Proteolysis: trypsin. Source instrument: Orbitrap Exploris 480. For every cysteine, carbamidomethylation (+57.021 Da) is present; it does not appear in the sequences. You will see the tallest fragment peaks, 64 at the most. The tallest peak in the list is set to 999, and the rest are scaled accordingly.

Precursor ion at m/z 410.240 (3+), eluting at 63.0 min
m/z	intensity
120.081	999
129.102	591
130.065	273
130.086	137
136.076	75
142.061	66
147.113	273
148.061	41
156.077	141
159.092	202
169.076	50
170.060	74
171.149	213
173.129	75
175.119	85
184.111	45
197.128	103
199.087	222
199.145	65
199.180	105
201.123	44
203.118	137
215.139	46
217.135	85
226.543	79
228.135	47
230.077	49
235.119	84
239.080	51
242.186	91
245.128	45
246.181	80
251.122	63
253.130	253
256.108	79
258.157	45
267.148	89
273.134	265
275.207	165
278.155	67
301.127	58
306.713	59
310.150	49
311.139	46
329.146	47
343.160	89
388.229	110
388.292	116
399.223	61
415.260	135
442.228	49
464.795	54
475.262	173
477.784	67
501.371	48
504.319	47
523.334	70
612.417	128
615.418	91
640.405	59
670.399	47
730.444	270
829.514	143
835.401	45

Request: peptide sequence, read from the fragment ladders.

The precursor is at m/z 410.240, its charge is 3+, and its neutral mass is 1227.698 Da.

y series read C-terminus first; origin at water plus a proton (19.018):
y1 147.113: +128.095 = K
y2 275.207: +128.094 = K
y3 388.292: +113.085 = L/I
y4 501.371: +113.079 = L/I
y5 615.418: +114.047 = N
y6 730.444: +115.026 = D
y7 829.514: +99.070 = V
From the final y ion to the whole peptide (MH+): 399.19 = a gap of unknown composition

From these steps alone: [gap 399.19]VDNLLKK. Read L as L or I.

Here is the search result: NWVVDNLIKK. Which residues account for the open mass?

The gap of 399.19 is NWV, calculated 399.191.
Its calculated mass is 1227.698 Da, and the precursor gives 1227.698.

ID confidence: 99%
Fragment assignments:
129.102	y1-H2O
130.086	y1-NH3
147.113	y1
159.092	imm. W
273.134	a2
275.207	y2
301.127	b2
329.146	int. VDN
343.160	int. DNL
388.292	y3
415.260	y7++
442.228	int. VDNL
464.795	y8++
501.371	y4
615.418	y5
730.444	y6
829.514	y7